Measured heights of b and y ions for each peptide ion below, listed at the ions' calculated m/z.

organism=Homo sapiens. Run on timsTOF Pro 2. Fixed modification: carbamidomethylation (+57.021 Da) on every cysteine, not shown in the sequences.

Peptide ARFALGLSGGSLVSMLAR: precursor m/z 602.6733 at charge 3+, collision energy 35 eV
359.240 / 4494 "y3"
490.281 / 7890 "y4"
577.313 / 9999 "y5"
616.357 / 9813 "b6"
676.381 / 5043 "y6"
729.441 / 4494 "b7"
789.465 / 4128 "y7"
816.473 / 9540 "b8"
873.494 / 5869 "b9"
876.497 / 5869 "y8"
930.516 / 4128 "b10"
990.540 / 2844 "y10"
1017.548 / 2385 "b11"
1130.632 / 5502 "b12"

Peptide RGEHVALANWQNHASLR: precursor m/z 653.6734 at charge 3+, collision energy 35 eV
290.154 / 7060 "b5++"
325.672 / 6127 "b6++"
343.172 / 2893 "b3"
375.235 / 4018 "y3"
382.214 / 5146 "b7++"
413.220 / 6127 "y7++"
417.733 / 6274 "b8++"
446.272 / 7987 "y4"
474.754 / 9999 "b9++"
480.231 / 2254 "b4"
506.260 / 5439 "y8++"
563.281 / 5048 "y9++"
567.794 / 6078 "b10++"
579.300 / 3628 "b5"
583.331 / 3137 "y5"
598.800 / 4118 "y10++"
631.823 / 4707 "b11++"
650.337 / 2108 "b6"
655.342 / 3039 "y11++"
697.374 / 7939 "y6"
740.394 / 3332 "y13++"
763.421 / 3088 "b7"
825.433 / 5292 "y7"
834.458 / 2695 "b8"
836.409 / 2646 "b15++"
948.501 / 6567 "b9"
1011.512 / 2303 "y8"
1125.555 / 2009 "y9"
1134.580 / 2451 "b10"
1196.592 / 6616 "y10"
1376.682 / 1225 "b12"

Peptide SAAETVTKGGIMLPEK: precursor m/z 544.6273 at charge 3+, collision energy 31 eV
230.114 / 6391 "b3"
276.155 / 7870 "y2"
373.208 / 8686 "y3"
423.222 / 7294 "b9++"
460.204 / 6557 "b5"
486.292 / 7621 "y4"
486.781 / 9345 "y9++"
537.305 / 7704 "y10++"
586.839 / 7787 "y11++"
617.333 / 2049 "y5"
630.337 / 1968 "b13++"
637.363 / 9999 "y12++"
701.884 / 9179 "y13++"
737.403 / 7704 "y14++"
772.921 / 9916 "y15++"
787.438 / 7050 "y7"
844.460 / 7787 "y8"
845.436 / 4509 "b9"
972.555 / 5327 "y9"
1015.542 / 5654 "b11"
1073.602 / 738 "y10"
1172.671 / 4179 "y11"
1273.718 / 820 "y12"

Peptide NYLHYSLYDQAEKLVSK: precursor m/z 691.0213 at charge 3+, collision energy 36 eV
234.145 / 6923 "y2"
391.198 / 6923 "b3"
446.297 / 9301 "y4"
451.769 / 8813 "y8++"
509.282 / 6923 "y9++"
528.257 / 7690 "b4"
574.392 / 2098 "y5"
585.267 / 5595 "b9++"
590.814 / 6435 "y10++"
649.296 / 5595 "b10++"
690.872 / 4545 "y12++"
691.320 / 3845 "b5"
703.435 / 5385 "y6"
772.404 / 5805 "y13++"
774.472 / 9999 "y7"
778.352 / 3916 "b6"
840.933 / 3217 "y14++"
869.925 / 3635 "b14++"
891.436 / 1888 "b7"
897.475 / 6152 "y15++"
902.531 / 3286 "y8"
919.460 / 5385 "b15++"
1017.557 / 5175 "y9"
1054.499 / 4406 "b8"
1169.526 / 6923 "b9"
1180.621 / 3845 "y10"
1297.585 / 1468 "b10"
1368.622 / 699 "b11"

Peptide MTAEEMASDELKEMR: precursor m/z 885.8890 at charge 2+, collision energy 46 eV
304.133 / 4326 "b3"
306.159 / 3142 "y2"
433.175 / 2978 "b4"
435.202 / 2939 "y3"
562.218 / 5224 "b5"
563.297 / 2817 "y4"
676.381 / 2448 "y5"
693.258 / 9999 "b6"
764.295 / 1510 "b7"
805.424 / 2204 "y6"
851.327 / 2204 "b8"
920.451 / 4531 "y7"
966.354 / 2163 "b9"
1007.483 / 3469 "y8"
1078.520 / 2693 "y9"
1208.481 / 898 "b11"
1209.560 / 4611 "y10"
1338.603 / 3838 "y11"
1467.645 / 1837 "y12"
1538.682 / 2163 "y13"

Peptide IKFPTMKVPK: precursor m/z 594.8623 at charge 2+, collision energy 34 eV
242.186 / 2934 "b2"
244.166 / 3781 "y2"
389.255 / 9999 "b3"
471.329 / 3532 "y4"
703.417 / 3781 "y6"
800.470 / 5224 "y7"
846.491 / 3134 "b7"
945.559 / 2040 "b8"
947.538 / 4377 "y8"
1042.612 / 2837 "b9"

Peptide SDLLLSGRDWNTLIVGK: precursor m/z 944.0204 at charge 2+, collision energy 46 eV
204.134 / 5419 "y2"
303.203 / 3435 "y3"
316.150 / 9999 "b3"
416.287 / 5800 "y4"
429.234 / 4504 "b4"
529.371 / 6030 "y5"
542.318 / 1832 "b5"
629.350 / 5497 "b6"
630.419 / 6108 "y6"
744.461 / 5039 "y7"
842.473 / 5649 "b8"
930.541 / 6562 "y8"
957.500 / 3054 "b9"
1045.568 / 4199 "y9"
1143.579 / 2290 "b10"
1258.690 / 3359 "y11"
1358.670 / 5419 "b12"
1471.754 / 4960 "b13"
1584.838 / 3054 "b14"
1683.906 / 1450 "b15"

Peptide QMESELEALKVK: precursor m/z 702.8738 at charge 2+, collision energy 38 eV
246.181 / 4292 "y2"
260.106 / 3535 "b2"
374.276 / 2070 "y3"
389.149 / 3484 "b3"
476.181 / 9999 "b4"
487.360 / 5351 "y4"
558.397 / 3383 "y5"
687.440 / 2929 "y6"
800.524 / 3132 "y7"
847.350 / 3132 "b7"
929.567 / 3586 "y8"
1016.599 / 6264 "y9"
1145.641 / 5756 "y10"
1258.635 / 2273 "b11"
1276.682 / 4443 "y11"

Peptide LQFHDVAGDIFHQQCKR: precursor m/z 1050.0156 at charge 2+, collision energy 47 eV
641.304 / 5898 "b5"
719.362 / 9740 "y5"
740.373 / 4743 "b6"
983.458 / 4870 "b9"
1003.489 / 9740 "y7"
1116.573 / 9999 "y8"
1243.611 / 2307 "b11"
1359.659 / 6796 "y11"
1458.727 / 7050 "y12"

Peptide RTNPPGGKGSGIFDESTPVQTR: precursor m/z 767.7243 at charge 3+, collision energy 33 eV
404.225 / 9394 "y3"
404.725 / 7778 "b8++"
600.346 / 7372 "y5"
680.347 / 7070 "b7"
692.852 / 4343 "b14++"
701.394 / 8788 "y6"
788.426 / 6869 "y7"
949.474 / 9594 "b19++"
965.487 / 9999 "y19++"
1032.496 / 2827 "y9"
1179.564 / 2727 "y10"